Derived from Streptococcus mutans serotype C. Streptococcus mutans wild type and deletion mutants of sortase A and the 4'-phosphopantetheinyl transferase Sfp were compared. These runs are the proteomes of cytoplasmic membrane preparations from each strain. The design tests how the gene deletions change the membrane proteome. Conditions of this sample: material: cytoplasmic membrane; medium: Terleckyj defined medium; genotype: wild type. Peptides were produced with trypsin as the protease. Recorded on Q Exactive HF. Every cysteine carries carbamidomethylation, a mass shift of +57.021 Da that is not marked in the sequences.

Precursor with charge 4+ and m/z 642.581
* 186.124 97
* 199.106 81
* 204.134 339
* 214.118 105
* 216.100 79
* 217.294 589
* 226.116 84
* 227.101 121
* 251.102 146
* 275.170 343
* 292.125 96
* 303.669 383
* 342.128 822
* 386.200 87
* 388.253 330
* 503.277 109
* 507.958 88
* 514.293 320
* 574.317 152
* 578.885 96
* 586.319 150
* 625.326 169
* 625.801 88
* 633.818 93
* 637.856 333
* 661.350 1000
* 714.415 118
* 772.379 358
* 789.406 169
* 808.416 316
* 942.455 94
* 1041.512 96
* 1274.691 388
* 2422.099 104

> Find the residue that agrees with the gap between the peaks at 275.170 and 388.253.
With a residue mass of 113.084, leucine or isoleucine (L/I) matches the gap of 113.083.

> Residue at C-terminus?
K, that is, lysine.

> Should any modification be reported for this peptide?
No modification to report.

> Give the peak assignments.
m/z 186.124: y2-H2O
m/z 199.106: internal-PE-CO
m/z 204.134: y2
m/z 214.118: internal-VN
m/z 227.101: internal-PE
m/z 275.170: y3
m/z 292.125: internal-YQ
m/z 342.128: internal-PED
m/z 386.200: b4
m/z 388.253: y4
m/z 503.277: y5
m/z 574.317: y6
m/z 586.319: b6
m/z 637.856: b12^2
m/z 661.350: y7
m/z 714.415: b7
m/z 772.379: y8-NH3
m/z 789.406: y8
m/z 808.416: b15^2

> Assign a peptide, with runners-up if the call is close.
KAGETVKVNVTFPEDYQSADLAGK
Conf.: 99%

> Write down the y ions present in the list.
y2, y3, y4, y5, y6, y7 and y8.

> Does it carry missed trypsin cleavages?
2 missed, following K1 and K7.